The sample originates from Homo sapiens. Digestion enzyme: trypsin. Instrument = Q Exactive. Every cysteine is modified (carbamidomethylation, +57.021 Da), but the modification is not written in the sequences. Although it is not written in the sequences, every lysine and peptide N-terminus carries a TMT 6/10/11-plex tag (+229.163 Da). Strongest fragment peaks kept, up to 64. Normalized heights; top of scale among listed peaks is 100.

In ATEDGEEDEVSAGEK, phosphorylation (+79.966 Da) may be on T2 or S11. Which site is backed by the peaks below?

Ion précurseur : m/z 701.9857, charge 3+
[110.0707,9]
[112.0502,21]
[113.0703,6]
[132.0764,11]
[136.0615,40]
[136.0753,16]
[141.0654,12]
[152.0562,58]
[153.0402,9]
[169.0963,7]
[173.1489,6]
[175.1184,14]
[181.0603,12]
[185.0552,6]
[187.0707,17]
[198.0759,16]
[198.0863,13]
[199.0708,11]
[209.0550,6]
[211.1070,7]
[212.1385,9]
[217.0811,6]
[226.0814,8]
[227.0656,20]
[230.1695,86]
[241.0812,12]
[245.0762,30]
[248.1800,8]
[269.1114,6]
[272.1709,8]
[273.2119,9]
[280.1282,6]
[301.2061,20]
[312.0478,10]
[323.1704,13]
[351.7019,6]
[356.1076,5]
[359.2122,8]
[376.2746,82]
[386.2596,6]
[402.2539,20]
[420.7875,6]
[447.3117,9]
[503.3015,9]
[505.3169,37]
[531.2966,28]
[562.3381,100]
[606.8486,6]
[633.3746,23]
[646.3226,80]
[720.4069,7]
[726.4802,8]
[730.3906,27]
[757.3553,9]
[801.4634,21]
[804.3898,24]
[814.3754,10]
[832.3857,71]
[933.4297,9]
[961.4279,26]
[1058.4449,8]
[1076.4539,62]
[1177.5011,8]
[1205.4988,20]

Localization to S11 is in line with b4 at 646.3226, b6 at 832.3857 and b8 at 1076.4539; localization to T2 is not. The site is S11: ATEDGEEDEVS(+79.97)AGEK.

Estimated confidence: near certain, 99%
Peak annotations:
- 187.0707: GE internal
- 217.0811: ED-CO internal
- 227.0656: ED-H2O internal
- 230.1695: intact tag
- 245.0762: ED internal
- 273.2119: a1
- 301.2061: b1
- 351.7019: y5-H3PO4(2+)
- 376.2746: y1
- 402.2539: b2
- 503.3015: a3
- 505.3169: y2
- 531.2966: b3
- 562.3381: y3
- 633.3746: y4
- 646.3226: b4
- 801.4634: y6-H3PO4
- 804.3898: a6
- 814.3754: b6-H2O
- 832.3857: b6
- 933.4297: a7
- 961.4279: b7
- 1058.4449: b8-H2O
- 1076.4539: b8
- 1177.5011: a9
- 1205.4988: b9